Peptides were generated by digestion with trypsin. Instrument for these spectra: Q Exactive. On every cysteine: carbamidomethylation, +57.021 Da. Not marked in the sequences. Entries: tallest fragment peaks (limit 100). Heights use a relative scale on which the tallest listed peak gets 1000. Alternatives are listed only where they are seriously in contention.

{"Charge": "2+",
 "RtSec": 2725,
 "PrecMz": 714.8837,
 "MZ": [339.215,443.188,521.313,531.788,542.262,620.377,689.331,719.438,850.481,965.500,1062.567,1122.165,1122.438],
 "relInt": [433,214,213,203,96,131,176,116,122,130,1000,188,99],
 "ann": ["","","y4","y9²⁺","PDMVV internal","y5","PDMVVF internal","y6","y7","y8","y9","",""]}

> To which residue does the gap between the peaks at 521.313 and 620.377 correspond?
Difference 99.064, in line with valine (V) (residue mass 99.068).

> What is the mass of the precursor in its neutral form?
1427.753 Da, found by subtracting 1.00728 from the m/z and multiplying the difference by 2.

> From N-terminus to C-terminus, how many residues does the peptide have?
Residue count: 13.

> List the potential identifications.
(-17.03)-QVGVPDMVVFLNK, probability 99%